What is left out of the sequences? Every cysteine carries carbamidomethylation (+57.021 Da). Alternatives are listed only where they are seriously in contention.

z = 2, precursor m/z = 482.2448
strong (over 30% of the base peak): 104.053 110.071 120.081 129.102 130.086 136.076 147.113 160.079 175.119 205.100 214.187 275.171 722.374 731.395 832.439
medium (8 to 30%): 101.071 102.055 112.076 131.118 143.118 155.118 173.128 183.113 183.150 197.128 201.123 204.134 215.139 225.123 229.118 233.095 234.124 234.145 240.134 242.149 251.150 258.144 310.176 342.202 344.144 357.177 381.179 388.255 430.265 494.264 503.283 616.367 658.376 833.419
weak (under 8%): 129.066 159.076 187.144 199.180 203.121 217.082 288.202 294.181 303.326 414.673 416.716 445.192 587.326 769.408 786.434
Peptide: MTDLDLAGK - 99%
Cleavages seen: 8 of 8
Precursor neutral mass: 962.475 Da
Fragment annotation: [(129.102, "y1-H2O"), (104.053, "imm. M"), (147.113, "y1"), (832.439, "y8"), (731.395, "y7"), (275.171, "y3"), (205.100, "a2"), (130.086, "y1-NH3"), (204.134, "y2"), (388.255, "y4"), (616.367, "y6"), (344.144, "int. DLD"), (503.283, "y5"), (342.202, "int. LDL"), (357.177, "int. DLAG"), (242.149, "int. LAG"), (233.095, "b2"), (258.144, "y3-NH3"), (445.192, "int. TDLD")]

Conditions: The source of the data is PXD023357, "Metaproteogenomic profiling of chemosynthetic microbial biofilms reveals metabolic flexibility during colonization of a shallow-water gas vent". The sample: organism: microbial mat metagenome (Epsilon- and Gammaproteobacteria); material: filamentous microbial biofilm; setting: shallow-water marine gas vent, about 3 m depth; extract: total protein, Laemmli buffer and urea, in-gel trypsin digest; method: label-free nanoLC-MS/MS, C18, Q Exactive HF, data-dependent acquisition. The enzyme used for digestion was trypsin.